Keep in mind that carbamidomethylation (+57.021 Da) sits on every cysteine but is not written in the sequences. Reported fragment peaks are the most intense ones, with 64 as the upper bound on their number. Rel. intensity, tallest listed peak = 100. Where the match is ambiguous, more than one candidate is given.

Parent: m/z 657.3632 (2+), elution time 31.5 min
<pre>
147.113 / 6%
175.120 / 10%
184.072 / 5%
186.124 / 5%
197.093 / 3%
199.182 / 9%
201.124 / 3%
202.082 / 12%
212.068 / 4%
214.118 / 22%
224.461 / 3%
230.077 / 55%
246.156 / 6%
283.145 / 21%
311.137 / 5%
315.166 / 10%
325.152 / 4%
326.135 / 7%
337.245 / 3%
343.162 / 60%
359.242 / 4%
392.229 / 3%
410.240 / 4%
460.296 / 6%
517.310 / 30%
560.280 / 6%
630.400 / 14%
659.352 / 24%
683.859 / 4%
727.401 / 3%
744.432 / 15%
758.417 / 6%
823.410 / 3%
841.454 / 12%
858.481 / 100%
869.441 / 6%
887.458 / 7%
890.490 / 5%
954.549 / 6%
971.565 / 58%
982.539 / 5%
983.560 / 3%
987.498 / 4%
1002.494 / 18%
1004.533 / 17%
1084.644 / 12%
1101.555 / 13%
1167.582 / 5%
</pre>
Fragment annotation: 175.120 [y1+ +R]; 246.156 [y2+ +A]; 359.242 [y3+ +I]; 517.310 [y5+ +GT]; 630.400 [y6+ +L]; 744.432 [y7+ +N]; 858.481 [y8+ +N]; 971.565 [y9+ +I]; 1084.644 [y10+ +L]; 230.077 [b2+ +ND]; 343.162 [b3+ +L]; 727.401 [y7-NH3+]; 841.454 [y8-NH3+]; 954.549 [y9-NH3+]; 212.068 [b2-H2O+]; 325.152 [b3-H2O+]; 326.135 [b3-NH3+]; 202.082 [a2+]; 315.166 [a3+]
Best match: NDLINNLGTIAR (0.99)
Chemical formula: C55H96N18O19 | Calculated mass: 1312.7099 Da | Bond coverage: 9 of 11 | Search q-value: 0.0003 | Neutral mass: 1312.712 Da
Likely interfering peptide: VNVDEVGGEALGR (2+), giving 214.118 [b2+]; 659.352 [y7+]; 758.417 [y8+]; 887.458 [y9+]; 1101.555 [y11+]

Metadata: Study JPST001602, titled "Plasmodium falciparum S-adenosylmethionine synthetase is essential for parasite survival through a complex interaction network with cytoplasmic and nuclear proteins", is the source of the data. Conditions of this sample: organism: Plasmodium falciparum; strain: NF54; extract: streptavidin pull-down of biotinylated proteins; method: nanoLC-MS/MS Orbitrap Exploris 480 DDA positive mode. Protease for the digest: trypsin. The technique used to fragment the peptides was HCD.